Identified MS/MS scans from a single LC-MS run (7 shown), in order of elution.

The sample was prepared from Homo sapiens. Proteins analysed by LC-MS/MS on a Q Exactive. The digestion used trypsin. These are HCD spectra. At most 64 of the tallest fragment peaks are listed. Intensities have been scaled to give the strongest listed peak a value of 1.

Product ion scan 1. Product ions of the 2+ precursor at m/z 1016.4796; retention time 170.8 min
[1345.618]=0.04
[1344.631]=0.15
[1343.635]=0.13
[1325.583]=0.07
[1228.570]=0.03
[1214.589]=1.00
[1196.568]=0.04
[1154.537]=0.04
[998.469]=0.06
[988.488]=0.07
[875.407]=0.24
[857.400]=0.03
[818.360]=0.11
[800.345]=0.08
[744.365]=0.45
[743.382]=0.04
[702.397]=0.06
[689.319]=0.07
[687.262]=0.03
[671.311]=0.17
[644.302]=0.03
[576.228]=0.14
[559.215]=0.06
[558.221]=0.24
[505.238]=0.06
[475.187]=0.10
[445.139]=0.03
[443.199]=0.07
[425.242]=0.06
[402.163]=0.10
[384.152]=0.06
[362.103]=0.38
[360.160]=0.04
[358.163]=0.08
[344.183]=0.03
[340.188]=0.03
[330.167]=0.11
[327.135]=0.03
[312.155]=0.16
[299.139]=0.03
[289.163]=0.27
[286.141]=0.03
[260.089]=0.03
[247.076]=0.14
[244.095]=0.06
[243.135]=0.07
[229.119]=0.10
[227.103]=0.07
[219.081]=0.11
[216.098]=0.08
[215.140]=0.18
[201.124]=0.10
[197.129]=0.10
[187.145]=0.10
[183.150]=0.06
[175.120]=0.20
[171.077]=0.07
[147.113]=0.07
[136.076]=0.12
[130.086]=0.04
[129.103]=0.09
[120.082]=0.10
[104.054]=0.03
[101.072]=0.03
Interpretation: DMN[Deamidated]LTLEPEIMPAATDNR (0.99)
Chemical formula: C84H138N22O32S2
Theoretical neutral mass: 2030.9289 Da
Error: +7.7 ppm
Intensity explained: 75%
Peaks accounted for: y11+ 1214.59; y7+ 744.37; b3+ 362.10; y2+ 289.16; y8+ 875.41; b5-H2O+ 558.22; y1+ 175.12; internal-LT 215.14; b6-H2O+ 671.31; internal-N[Deamidated]LT-H2O 312.16; y12+ M+1 1344.63; b2+ 247.08; y12+ 1343.64; b7+ 818.36; internal-N[Deamidated]LT 330.17; a2+ 219.08; internal-N[Deamidated]L-CO 201.12; internal-LT-CO 187.15; internal-ATDN 402.16; internal-N[Deamidated]L 229.12; b4+ 475.19; internal-LT-H2O 197.13; b7-H2O+ 800.35; internal-EP 227.10; b6+ 689.32; y9+ 988.49; internal-LE 243.14; y4+ 505.24; internal-MN[Deamidated]L 360.16; y11-H2O+ 1196.57; internal-TLE 344.18; internal-LEP 340.19; imm M 104.05; y8-H2O+ 857.40

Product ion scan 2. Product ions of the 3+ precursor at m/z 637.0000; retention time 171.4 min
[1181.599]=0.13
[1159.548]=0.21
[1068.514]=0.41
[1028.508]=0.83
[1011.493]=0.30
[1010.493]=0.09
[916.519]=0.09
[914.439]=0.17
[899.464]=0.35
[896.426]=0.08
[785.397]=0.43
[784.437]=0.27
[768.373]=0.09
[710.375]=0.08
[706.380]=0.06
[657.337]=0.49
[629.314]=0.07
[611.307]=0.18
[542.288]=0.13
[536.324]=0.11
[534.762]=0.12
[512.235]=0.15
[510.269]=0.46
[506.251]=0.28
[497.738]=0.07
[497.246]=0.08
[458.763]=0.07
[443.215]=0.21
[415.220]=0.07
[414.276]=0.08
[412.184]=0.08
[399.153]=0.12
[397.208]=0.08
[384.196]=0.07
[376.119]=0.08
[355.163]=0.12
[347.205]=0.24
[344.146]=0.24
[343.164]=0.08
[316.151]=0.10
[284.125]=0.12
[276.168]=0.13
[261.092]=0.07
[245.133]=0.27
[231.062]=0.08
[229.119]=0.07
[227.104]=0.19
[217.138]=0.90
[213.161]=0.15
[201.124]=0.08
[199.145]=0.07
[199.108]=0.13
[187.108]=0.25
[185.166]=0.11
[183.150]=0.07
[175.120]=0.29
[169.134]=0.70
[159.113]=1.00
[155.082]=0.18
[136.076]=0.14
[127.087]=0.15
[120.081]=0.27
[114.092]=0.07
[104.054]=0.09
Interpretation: SVN[Deamidated]DIVVLGPEQFYATR (0.99)
Chemical formula: C86H133N21O28
Theoretical neutral mass: 1907.9629 Da
Error: +8.0 ppm
Intensity explained: 63%
Peaks accounted for: a2+ 159.11; y5+ 657.34; y4+ 510.27; y6+ 785.40; y9+ 1068.51; y8+ 1011.49; y1+ 175.12; y8++ 506.25; imm F 120.08; b2+ 187.11; y3+ 347.21; internal-N[Deamidated]DI 344.15; internal-VN[Deamidated]DI 443.22; internal-PE 227.10; internal-GP 155.08; b6-H2O+ 611.31; y7+ 914.44; internal-GP-CO 127.09; internal-IV 213.16; b5-H2O+ 512.24; imm Y 136.08; internal-PE-CO 199.11; y2+ 276.17; y10+ 1181.60; b3-H2O+ 284.13; internal-PEQ 355.16; y9++ 534.76; b4-H2O+ 399.15; internal-IV-CO 185.17; y6-NH3+ 768.37; internal-DI-CO 201.12; b7-H2O+ 710.38; y8-H2O++ 497.25; y7-H2O+ 896.43; internal-GPEQ 412.18; internal-LGPE 397.21; internal-N[Deamidated]D 231.06; internal-DI 229.12; y6-H2O++ 384.20; y8-NH3++ 497.74; b6+ 629.31; internal-VV 199.15

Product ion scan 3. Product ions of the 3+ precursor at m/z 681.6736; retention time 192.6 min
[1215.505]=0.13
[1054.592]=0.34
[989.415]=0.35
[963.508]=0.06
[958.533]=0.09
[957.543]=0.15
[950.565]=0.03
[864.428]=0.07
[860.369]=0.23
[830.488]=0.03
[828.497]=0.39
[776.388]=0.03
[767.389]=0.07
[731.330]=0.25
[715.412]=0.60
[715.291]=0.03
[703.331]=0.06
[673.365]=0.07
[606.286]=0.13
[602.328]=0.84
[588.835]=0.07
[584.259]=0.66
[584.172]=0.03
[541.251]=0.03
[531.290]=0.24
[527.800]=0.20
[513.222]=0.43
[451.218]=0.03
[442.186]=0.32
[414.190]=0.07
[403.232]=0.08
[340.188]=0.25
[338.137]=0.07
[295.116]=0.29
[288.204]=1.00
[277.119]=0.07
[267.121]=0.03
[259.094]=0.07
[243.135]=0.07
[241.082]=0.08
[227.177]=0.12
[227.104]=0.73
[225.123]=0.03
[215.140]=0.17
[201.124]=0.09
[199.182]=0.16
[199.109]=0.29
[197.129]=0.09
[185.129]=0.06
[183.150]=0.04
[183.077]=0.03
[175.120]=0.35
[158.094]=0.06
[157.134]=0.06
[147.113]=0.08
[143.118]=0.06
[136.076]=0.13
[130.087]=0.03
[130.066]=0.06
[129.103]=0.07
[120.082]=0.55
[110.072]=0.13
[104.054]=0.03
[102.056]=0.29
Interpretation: [Carbamyl]-GGHFAAFEEPELLAQDIR (0.99)
Chemical formula: C91H135N25O29
Theoretical neutral mass: 2041.9858 Da
Error: +6.5 ppm
Intensity explained: 87%
Peaks accounted for: y2+ 288.20; y5+ 602.33; internal-EP 227.10; b6+ 584.26; y6+ 715.41; imm F 120.08; b5+ 513.22; y7+ 828.50; b9+ 989.42; y1+ 175.12; y9+ 1054.59; b4+ 442.19; internal-EP-CO 199.11; imm E 102.06; b3+ 295.12; internal-PEL 340.19; b7+ 731.33; y4+ 531.29; b8+ 860.37; y9++ 527.80; internal-EL-CO 215.14; internal-LL-CO 199.18; y8+ 957.54; imm H 110.07; b11+ 1215.51; internal-LL 227.18; internal-EE-H2O 241.08; y3+ 403.23; internal-EE 259.09; internal-EL 243.14; a4+ 414.19; internal-FE 277.12; internal-LA 185.13; y1-NH3+ 158.09; a7+ 703.33; internal-LA-CO 157.13; a3+ 267.12; internal-EL-H2O 225.12

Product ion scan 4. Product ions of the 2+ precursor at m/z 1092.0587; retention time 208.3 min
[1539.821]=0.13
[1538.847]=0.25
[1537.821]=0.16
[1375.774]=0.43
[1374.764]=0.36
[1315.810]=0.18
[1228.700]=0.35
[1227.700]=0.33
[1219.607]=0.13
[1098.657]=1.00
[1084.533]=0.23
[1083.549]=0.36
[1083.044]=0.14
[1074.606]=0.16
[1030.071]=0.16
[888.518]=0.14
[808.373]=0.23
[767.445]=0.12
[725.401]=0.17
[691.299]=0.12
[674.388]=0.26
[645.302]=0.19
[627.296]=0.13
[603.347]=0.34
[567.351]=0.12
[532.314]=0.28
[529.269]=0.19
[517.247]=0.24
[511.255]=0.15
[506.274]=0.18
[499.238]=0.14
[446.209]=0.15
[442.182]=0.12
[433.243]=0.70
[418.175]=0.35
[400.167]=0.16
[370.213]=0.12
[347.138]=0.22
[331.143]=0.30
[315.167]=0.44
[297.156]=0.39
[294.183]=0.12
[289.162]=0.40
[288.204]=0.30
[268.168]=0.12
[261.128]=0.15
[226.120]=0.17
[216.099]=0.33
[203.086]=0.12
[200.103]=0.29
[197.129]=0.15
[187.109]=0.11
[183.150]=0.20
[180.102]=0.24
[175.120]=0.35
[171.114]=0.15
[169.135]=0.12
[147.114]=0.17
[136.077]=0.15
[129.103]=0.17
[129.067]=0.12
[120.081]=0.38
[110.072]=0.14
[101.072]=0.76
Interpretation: VSQMAQYFEPLTLAAVGAASK isolated at M+1 (0.90)
Chemical formula: C98H156N24O30S
Theoretical neutral mass: 2181.1140 Da
Intensity explained: 68%
Peaks accounted for: y12+ 1098.66; imm Q 101.07; y5+ 433.24; b3+ 315.17; y14+ M+1 1375.77; b3-H2O+ 297.16; imm F 120.08; p-NH3++ M+1 1083.55; y14+ 1374.76; internal-SQMA 418.18; y13+ M+1 1228.70; y7+ 603.35; y13+ 1227.70; internal-SQ 216.10; internal-QMA 331.14; internal-AQ 200.10; y6+ 532.31; y8+ 674.39; b5+ 517.25; b7+ 808.37; internal-SQM 347.14; b6+ 645.30; y1-H2O+ 129.10; y1+ 147.11; y15+ 1537.82; b4+ 446.21; internal-AV 171.11; imm Y 136.08; y10+ 888.52; p-NH3++ 1083.04; b5-H2O+ 499.24; b6-H2O+ 627.30; internal-MA 203.09; internal-PLTLAA 567.35; internal-GA 129.07; b2+ 187.11

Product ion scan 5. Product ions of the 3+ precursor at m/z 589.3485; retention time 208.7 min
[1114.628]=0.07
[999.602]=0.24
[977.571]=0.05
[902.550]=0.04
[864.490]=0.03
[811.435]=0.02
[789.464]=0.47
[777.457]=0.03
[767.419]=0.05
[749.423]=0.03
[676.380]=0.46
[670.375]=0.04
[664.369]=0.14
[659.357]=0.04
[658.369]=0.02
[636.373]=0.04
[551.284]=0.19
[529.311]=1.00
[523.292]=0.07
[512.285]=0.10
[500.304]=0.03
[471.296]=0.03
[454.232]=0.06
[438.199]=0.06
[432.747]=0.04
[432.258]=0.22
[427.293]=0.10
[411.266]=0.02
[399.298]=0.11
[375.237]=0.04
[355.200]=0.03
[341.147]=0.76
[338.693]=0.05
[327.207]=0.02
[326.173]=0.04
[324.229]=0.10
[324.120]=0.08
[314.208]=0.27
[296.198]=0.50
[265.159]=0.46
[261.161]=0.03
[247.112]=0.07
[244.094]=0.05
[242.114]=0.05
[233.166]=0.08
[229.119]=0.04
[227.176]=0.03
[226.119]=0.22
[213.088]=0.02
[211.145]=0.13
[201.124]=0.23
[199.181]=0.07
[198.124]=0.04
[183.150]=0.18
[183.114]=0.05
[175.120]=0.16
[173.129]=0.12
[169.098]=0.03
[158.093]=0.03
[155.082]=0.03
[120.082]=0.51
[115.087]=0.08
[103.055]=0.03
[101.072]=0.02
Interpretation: ISIIPQDPILFPGSLR (0.99)
Chemical formula: C83H136N20O22
Theoretical neutral mass: 1765.0138 Da
Error: +5.6 ppm
Intensity explained: 92%
Peaks accounted for: y5+ 529.31; internal-PQD 341.15; imm F 120.08; b3-H2O+ 296.20; y7+ 789.46; y6+ 676.38; y5++ 265.16; b3+ 314.21; y9+ 999.60; b2+ 201.12; internal-PQ 226.12; y4+ 432.26; internal-PQDPI 551.28; internal-IP-CO 183.15; y1+ 175.12; internal-PQDPIL 664.37; internal-IP 211.15; a2+ 173.13; a4+ 399.30; b4+ 427.29; y5-NH3+ 512.29; internal-IIP 324.23; internal-LF-CO 233.17; y10+ 1114.63; internal-II-CO 199.18; internal-PQDP 438.20; internal-IPQD 454.23; b9+ 977.57; y6++ 338.69; b2-H2O+ 183.11; internal-QD 244.09; internal-PGS 242.11; y8+ 902.55; internal-PQ-CO 198.12; internal-DPI 326.17; y12++ 670.38; y3+ 375.24; y6-NH3+ 659.36; b8+ 864.49; b7-H2O+ 749.42; internal-PG 155.08; y9++ 500.30; y1-NH3+ 158.09; internal-II 227.18; internal-LF 261.16; internal-PGSL 355.20; internal-PILF 471.30; internal-DP 213.09; imm Q 101.07; y6-H2O+ 658.37

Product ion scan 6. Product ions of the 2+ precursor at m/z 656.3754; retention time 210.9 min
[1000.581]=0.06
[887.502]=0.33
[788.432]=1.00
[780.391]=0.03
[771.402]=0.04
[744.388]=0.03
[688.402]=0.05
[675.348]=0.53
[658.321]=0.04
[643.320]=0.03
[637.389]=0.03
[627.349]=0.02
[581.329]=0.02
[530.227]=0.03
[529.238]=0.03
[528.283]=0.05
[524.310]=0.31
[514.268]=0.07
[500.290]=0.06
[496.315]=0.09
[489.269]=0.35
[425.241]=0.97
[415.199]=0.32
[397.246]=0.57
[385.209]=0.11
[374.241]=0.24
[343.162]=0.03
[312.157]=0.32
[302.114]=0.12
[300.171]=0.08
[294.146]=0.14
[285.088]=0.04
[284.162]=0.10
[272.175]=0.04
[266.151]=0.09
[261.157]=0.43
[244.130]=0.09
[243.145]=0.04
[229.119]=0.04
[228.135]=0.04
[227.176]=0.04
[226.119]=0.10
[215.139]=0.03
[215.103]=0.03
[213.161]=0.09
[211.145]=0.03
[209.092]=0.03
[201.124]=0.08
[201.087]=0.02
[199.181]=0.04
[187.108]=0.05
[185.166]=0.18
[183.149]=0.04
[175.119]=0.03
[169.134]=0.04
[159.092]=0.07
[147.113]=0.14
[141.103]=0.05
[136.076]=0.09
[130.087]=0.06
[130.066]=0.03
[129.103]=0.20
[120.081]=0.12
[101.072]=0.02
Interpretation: [Gln->pyro-Glu]-QSILVLWDINK (0.99)
Chemical formula: C62H98N14O17
Theoretical neutral mass: 1310.7234 Da
Error: +9.8 ppm
Intensity explained: 86%
Peaks accounted for: y6+ 788.43; b4+ 425.24; a4+ 397.25; y5+ 675.35; y2+ 261.16; y4+ 489.27; y7+ 887.50; b3+ 312.16; internal-LWD 415.20; b5+ 524.31; y3+ 374.24; y1-H2O+ 129.10; internal-LV-CO 185.17; b3-H2O+ 294.15; y1+ 147.11; internal-WD 302.11; a3+ 284.16; internal-LV 213.16; y2-NH3+ 244.13; a5+ 496.32; internal-LW 300.17; internal-SI 201.12; internal-VLWD 514.27; imm W 159.09; y1-NH3+ 130.09; y8+ 1000.58; internal-LWDI 528.28; internal-DI 229.12; y6-NH3+ 771.40; internal-IL 227.18; internal-IL-CO 199.18; internal-LW-CO 272.18; internal-IN 228.14; y2-H2O+ 243.15; y5-NH3+ 658.32; internal-DIN 343.16; internal-WDIN 529.24; b6+ 637.39; imm Q 101.07

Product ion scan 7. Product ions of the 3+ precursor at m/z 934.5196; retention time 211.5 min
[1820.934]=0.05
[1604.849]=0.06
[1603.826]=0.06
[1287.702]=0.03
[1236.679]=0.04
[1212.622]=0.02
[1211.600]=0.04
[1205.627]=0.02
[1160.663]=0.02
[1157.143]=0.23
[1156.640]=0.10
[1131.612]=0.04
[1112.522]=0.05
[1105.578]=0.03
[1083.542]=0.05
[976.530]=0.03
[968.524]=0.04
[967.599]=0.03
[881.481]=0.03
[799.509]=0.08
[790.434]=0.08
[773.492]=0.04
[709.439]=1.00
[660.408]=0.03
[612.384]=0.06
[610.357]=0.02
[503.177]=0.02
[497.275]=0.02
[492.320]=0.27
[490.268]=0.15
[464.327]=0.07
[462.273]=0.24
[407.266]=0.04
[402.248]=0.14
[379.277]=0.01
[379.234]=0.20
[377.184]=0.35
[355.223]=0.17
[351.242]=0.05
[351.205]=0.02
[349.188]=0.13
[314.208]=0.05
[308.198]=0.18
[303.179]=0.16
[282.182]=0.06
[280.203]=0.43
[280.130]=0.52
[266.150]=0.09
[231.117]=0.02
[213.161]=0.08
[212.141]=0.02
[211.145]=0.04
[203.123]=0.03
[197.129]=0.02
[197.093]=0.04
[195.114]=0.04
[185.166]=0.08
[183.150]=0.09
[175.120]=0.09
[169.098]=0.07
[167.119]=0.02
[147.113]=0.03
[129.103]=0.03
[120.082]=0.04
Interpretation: [Gln->pyro-Glu]-QAPPLPPALIPALSQLQDSGDPPLVQR (0.99)
Chemical formula: C127H205N33O38
Theoretical neutral mass: 2800.5123 Da
Error: +8.8 ppm
Intensity explained: 75%
Peaks accounted for: y6+ 709.44; b3+ 280.13; b4+ 377.18; internal-PPALI 492.32; a5+ 462.27; y22++ M+1 1157.14; internal-APPL 379.23; internal-PPL 308.20; y6++ 355.22; y2+ 303.18; b5+ 490.27; y3+ 402.25; a4+ 349.19; y22++ 1156.64; internal-APP 266.15; internal-PL-CO 183.15; y1+ 175.12; internal-LV-CO 185.17; internal-LV 213.16; internal-AP 169.10; internal-PAL 282.18; y5+ 612.38; y10+ 1083.54; y9+ 968.52; internal-PL 211.15; internal-PPLV 407.27; internal-PP 195.11; y11+ 1211.60; y8+ 881.48; internal-PP-CO 167.12; internal-PALSQL 610.36; internal-PALSQ 497.28